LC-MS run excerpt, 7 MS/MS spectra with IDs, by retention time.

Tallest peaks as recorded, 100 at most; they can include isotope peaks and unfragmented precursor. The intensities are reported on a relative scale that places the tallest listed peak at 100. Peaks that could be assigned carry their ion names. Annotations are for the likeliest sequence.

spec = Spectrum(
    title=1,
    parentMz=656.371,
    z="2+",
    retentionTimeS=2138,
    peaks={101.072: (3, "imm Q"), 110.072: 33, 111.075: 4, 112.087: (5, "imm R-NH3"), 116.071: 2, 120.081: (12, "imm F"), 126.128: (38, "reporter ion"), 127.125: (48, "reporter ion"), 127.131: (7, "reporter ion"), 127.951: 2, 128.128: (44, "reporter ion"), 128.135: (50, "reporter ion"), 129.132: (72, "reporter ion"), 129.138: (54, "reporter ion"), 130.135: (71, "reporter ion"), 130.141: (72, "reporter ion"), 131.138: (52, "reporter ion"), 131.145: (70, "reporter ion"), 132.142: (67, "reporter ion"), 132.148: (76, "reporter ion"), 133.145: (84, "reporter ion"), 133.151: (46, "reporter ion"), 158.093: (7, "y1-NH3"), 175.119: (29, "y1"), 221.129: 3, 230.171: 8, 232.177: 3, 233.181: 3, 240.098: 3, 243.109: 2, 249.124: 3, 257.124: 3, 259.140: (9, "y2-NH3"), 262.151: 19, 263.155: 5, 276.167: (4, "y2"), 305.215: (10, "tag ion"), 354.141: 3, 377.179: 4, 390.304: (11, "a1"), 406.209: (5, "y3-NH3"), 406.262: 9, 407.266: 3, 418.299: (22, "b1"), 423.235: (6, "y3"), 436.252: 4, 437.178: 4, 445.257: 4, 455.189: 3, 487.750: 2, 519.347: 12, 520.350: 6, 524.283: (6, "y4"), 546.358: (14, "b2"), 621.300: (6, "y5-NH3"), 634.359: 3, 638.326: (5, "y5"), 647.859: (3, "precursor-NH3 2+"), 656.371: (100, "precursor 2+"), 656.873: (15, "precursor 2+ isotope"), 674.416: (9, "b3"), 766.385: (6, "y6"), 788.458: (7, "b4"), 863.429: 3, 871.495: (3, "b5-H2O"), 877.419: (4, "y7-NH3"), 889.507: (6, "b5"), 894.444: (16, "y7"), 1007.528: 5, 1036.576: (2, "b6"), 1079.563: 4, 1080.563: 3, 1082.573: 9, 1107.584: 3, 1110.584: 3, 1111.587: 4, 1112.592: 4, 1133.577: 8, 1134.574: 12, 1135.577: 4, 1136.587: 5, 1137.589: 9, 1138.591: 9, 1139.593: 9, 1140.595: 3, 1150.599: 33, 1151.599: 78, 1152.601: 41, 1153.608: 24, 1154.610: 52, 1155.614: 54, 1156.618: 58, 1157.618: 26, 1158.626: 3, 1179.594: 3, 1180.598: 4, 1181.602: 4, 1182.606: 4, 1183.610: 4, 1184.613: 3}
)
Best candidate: [TMTpro]-IQQNTFTR
ID confidence: very strong
Next best: n/a
PTMs: a TMTpro tag on the N-terminus
Elemental formula: C51[13C]7H95N15[15N]2O17
Calculated mass: 1310.7267 Da
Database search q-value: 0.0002
Measured neutral mass: 1310.727 Da

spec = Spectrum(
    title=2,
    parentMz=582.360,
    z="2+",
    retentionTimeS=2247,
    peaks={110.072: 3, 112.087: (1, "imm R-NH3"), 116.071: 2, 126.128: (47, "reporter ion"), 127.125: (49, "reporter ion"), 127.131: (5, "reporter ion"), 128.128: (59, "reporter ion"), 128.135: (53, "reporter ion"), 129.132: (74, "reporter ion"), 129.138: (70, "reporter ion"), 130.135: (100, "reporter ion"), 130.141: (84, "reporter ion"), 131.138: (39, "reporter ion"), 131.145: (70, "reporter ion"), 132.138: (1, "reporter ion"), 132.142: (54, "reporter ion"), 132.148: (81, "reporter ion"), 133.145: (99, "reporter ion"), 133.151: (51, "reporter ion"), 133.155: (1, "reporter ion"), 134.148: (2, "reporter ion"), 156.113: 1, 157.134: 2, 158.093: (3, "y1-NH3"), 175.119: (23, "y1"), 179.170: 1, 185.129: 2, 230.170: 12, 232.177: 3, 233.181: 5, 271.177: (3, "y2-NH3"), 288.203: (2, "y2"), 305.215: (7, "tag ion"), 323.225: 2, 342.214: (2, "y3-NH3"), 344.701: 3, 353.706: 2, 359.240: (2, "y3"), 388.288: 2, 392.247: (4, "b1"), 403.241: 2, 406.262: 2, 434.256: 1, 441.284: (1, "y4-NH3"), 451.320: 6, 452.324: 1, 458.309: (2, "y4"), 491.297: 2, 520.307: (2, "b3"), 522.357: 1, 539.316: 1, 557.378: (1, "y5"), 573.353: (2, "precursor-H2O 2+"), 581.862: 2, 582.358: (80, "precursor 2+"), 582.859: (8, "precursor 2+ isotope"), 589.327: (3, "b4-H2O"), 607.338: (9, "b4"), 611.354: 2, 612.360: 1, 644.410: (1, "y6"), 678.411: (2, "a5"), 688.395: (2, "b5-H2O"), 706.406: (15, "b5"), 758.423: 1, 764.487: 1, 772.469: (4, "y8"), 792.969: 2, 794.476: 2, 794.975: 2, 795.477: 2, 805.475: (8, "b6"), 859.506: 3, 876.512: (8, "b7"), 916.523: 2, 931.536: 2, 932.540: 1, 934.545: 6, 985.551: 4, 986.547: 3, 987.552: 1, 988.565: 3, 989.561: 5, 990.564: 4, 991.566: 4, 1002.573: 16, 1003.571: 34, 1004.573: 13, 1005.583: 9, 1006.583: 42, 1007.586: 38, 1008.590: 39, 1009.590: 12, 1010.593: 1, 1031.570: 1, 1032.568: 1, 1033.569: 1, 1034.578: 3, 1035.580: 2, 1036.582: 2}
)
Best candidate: [TMTpro]-SGASVVAIR
ID confidence: very strong
Next best: n/a
PTMs: a TMTpro tag on the N-terminus
Elemental formula: C44[13C]7H91N13[15N]2O15
Calculated mass: 1162.6995 Da
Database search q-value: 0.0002
Measured neutral mass: 1162.705 Da

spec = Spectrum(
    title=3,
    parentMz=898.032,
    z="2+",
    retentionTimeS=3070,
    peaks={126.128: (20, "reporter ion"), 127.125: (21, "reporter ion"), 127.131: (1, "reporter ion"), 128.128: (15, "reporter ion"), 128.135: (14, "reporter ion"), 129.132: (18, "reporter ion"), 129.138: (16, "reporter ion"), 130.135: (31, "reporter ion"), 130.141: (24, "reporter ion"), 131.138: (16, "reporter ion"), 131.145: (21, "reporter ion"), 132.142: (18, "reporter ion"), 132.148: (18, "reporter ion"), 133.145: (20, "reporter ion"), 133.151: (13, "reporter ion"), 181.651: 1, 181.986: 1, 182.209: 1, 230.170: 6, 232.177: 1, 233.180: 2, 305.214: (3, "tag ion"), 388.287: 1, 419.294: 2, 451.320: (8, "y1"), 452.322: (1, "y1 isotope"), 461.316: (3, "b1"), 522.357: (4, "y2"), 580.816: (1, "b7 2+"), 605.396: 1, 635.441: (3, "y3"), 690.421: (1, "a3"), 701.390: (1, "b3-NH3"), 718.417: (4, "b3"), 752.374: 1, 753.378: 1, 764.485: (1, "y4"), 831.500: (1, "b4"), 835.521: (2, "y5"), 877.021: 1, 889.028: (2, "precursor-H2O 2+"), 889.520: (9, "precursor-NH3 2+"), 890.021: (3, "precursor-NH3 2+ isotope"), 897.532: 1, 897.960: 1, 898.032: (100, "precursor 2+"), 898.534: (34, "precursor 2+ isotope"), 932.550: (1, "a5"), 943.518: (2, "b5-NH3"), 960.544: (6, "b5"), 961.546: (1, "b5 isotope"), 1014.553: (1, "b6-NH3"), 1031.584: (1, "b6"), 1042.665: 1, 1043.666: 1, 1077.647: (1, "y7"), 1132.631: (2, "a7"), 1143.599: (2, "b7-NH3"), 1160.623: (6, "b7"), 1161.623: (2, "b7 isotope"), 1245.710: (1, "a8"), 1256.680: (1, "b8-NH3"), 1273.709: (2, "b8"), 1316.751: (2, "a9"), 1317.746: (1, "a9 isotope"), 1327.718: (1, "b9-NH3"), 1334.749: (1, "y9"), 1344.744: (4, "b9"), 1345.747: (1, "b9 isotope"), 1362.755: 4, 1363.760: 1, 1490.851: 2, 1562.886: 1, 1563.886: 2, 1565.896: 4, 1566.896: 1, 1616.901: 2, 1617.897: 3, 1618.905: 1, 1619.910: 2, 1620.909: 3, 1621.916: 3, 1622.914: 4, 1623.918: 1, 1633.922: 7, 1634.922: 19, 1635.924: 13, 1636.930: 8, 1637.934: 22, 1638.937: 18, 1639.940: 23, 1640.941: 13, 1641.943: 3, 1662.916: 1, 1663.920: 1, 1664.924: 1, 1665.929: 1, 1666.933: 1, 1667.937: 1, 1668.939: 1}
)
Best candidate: [TMTpro]-RQELEAELAK[TMTpro]
ID confidence: very strong
Next best: n/a
PTMs: a TMTpro tag on the N-terminus and a TMTpro tag on K10
Elemental formula: C66[13C]14H137N17[15N]4O24
Calculated mass: 1794.0496 Da
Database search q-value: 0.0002
Measured neutral mass: 1794.049 Da

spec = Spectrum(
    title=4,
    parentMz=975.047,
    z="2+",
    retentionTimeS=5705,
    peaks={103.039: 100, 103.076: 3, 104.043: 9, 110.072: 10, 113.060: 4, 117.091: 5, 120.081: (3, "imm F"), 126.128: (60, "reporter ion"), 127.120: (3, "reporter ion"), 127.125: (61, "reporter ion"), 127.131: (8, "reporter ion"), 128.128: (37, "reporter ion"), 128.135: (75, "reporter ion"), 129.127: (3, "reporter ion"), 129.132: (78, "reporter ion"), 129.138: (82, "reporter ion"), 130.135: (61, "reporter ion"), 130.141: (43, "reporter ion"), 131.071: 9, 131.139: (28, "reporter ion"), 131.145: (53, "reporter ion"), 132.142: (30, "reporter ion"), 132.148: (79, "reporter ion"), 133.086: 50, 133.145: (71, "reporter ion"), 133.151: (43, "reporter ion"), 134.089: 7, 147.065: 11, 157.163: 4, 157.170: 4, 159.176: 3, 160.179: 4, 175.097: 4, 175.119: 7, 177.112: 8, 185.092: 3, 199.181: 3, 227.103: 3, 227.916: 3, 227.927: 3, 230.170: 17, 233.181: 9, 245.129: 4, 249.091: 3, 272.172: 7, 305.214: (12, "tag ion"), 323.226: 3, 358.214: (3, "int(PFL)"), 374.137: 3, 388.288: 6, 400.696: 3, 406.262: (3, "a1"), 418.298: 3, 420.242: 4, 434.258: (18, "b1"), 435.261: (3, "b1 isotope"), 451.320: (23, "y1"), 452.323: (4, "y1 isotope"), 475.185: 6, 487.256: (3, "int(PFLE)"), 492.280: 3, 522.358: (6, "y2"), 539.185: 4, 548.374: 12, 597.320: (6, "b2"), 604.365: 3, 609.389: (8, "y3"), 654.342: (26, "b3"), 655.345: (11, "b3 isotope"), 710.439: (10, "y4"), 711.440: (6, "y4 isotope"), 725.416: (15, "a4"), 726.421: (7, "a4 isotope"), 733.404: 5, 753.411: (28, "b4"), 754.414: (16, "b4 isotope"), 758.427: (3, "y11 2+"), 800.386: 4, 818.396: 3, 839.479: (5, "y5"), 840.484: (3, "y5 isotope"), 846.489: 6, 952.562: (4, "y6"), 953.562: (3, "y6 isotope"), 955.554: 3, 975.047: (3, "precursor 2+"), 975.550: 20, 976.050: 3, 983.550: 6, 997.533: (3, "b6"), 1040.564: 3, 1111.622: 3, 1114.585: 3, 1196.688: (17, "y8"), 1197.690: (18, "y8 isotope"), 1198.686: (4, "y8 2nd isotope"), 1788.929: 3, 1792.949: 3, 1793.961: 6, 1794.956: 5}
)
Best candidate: [TMTpro]-EYGVPFLETSAK[TMTpro]
ID confidence: very strong
Next best: n/a
PTMs: a TMTpro tag on the N-terminus and a TMTpro tag on K12
Elemental formula: C78[13C]14H143N15[15N]4O26
Calculated mass: 1948.0803 Da
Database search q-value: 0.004
Measured neutral mass: 1948.079 Da

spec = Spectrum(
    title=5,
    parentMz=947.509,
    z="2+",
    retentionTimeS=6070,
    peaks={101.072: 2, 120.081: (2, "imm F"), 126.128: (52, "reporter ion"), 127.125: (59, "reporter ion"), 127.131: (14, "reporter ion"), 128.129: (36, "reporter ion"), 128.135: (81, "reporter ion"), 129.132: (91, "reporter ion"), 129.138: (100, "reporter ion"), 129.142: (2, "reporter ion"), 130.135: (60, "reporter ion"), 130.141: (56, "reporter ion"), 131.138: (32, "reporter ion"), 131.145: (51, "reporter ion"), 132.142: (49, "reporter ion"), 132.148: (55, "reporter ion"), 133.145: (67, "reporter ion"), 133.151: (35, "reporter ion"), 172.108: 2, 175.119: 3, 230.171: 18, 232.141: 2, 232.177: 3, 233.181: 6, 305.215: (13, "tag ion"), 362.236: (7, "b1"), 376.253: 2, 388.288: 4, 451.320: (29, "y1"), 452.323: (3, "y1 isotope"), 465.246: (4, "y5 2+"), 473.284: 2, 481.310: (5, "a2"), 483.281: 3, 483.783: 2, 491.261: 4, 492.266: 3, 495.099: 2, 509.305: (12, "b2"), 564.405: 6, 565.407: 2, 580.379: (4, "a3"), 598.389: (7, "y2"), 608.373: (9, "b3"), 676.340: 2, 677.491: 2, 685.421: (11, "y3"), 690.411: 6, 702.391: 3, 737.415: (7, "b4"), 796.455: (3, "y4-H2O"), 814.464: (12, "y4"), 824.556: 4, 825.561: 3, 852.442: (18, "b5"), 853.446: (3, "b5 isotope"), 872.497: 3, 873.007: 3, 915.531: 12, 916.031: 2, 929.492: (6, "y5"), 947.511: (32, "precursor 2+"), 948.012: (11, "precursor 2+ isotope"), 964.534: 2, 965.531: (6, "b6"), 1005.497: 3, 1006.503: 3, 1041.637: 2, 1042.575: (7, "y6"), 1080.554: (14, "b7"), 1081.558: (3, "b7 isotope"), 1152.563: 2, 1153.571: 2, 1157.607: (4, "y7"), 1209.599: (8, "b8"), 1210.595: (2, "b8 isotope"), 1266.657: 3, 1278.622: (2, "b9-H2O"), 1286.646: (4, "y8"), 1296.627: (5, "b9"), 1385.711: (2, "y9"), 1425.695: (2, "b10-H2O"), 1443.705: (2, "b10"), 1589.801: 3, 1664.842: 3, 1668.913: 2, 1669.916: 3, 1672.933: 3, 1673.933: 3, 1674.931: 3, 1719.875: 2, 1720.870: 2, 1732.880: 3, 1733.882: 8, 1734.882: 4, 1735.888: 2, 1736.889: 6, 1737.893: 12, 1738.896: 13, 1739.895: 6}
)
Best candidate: [TMTpro]-GFVEDLDESFK[TMTpro]
ID confidence: very strong
Next best: n/a
PTMs: a TMTpro tag on the N-terminus and a TMTpro tag on K11
Elemental formula: C74[13C]14H134N14[15N]4O27
Calculated mass: 1893.0017 Da
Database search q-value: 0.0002
Measured neutral mass: 1893.003 Da

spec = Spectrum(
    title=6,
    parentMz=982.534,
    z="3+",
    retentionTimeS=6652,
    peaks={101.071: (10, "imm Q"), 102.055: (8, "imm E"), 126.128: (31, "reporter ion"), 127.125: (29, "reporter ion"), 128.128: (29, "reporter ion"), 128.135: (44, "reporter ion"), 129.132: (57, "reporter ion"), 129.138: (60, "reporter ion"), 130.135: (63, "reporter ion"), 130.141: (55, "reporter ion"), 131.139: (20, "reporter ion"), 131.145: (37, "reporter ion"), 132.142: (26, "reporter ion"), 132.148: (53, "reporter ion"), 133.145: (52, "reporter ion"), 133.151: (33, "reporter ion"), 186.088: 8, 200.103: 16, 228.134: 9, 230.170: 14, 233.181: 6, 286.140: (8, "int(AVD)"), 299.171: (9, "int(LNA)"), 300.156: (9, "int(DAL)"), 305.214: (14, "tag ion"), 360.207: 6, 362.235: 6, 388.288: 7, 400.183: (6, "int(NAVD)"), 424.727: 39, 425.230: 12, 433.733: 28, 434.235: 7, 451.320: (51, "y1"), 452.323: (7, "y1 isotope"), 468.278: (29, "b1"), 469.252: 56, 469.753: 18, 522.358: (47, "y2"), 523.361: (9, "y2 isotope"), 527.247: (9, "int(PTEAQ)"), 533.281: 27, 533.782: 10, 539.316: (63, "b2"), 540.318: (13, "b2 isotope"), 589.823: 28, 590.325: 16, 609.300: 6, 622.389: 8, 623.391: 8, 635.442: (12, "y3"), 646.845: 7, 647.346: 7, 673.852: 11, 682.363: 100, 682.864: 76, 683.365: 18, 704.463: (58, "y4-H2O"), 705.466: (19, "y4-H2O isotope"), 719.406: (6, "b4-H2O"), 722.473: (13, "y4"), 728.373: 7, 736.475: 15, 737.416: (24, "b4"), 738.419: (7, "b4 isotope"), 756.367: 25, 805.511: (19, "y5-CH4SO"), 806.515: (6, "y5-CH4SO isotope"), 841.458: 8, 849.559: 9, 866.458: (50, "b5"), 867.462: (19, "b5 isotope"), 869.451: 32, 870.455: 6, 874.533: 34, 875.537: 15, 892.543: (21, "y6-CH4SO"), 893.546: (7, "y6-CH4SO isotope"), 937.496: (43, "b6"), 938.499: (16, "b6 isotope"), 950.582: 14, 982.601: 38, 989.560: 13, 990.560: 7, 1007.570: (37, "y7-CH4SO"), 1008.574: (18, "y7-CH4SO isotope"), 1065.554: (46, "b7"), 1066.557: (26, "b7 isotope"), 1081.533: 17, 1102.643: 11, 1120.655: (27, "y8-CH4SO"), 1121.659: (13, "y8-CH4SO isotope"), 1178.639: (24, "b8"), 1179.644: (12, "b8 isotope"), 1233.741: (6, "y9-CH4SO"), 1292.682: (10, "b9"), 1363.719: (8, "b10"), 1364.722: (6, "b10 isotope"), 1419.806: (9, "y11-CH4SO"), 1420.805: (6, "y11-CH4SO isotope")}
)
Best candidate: [TMTpro]-YAPTEAQLNAVDALIDSM[Oxidation]SLAK[TMTpro]
ID confidence: very strong
Next best: n/a
PTMs: a TMTpro tag on the N-terminus, oxidation on M18 and a TMTpro tag on K22
Elemental formula: C117[13C]14H215N27[15N]4O42S
Calculated mass: 2944.5713 Da
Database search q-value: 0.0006
Measured neutral mass: 2944.580 Da

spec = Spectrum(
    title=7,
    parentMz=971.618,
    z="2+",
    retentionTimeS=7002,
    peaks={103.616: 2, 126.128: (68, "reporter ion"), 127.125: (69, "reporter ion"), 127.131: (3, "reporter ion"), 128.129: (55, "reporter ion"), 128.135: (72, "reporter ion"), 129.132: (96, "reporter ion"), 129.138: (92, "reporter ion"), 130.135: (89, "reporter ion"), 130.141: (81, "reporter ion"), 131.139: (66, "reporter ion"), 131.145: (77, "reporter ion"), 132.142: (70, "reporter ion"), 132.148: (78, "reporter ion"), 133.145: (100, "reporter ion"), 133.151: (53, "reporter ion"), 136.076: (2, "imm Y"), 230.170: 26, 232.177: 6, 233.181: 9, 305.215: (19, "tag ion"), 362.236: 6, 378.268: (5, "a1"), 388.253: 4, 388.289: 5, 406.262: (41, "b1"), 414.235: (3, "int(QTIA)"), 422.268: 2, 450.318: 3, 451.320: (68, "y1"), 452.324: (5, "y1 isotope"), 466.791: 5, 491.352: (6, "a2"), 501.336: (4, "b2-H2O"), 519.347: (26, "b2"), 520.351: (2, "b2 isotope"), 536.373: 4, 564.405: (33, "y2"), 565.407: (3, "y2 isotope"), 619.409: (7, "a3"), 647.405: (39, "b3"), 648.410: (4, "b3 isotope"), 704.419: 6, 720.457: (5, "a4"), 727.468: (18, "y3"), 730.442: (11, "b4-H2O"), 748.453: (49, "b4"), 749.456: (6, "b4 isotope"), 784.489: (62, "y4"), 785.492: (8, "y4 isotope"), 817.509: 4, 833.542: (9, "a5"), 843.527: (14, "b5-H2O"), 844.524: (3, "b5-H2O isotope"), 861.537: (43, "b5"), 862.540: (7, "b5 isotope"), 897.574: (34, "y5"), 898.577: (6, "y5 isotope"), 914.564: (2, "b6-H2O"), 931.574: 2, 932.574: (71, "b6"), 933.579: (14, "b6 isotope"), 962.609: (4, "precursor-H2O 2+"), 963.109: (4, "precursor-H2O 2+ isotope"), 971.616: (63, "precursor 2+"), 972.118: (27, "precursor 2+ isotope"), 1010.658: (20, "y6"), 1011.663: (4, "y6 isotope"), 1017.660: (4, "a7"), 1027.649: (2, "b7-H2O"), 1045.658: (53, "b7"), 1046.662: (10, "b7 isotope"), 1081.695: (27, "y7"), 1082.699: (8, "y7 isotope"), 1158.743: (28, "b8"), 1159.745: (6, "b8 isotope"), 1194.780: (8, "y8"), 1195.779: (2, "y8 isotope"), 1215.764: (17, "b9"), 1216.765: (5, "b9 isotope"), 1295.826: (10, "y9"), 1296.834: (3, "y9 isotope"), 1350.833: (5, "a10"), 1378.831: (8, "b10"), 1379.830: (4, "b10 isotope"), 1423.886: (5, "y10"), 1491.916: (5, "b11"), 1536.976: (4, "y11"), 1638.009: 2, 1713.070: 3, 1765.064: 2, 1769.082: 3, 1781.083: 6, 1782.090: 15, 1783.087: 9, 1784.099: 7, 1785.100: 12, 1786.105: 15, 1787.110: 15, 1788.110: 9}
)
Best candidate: [TMTpro]-TLQTIALLGYLK[TMTpro]
ID confidence: very strong
Next best: n/a
PTMs: a TMTpro tag on the N-terminus and a TMTpro tag on K12
Elemental formula: C79[13C]14H158N16[15N]4O23
Calculated mass: 1941.2160 Da
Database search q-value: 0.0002
Measured neutral mass: 1941.221 Da

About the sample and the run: Host proteins cross-linked to influenza A haemagglutinin were knocked down by siRNA in A549 cells, and the effect on the host proteome and on haemagglutinin glycosylation after infection was measured. Full proteome and glycopeptide-enriched samples were TMT-labelled, pooled and pre-fractionated before LC-MS/MS; these runs are full-proteome fractions of one TMT set. Recorded for this sample: organism: Homo sapiens; influenza A virus; strain: A549; material: cells; fraction: F14. Protease for the digest: trypsin. Note that fragmentation was by HCD.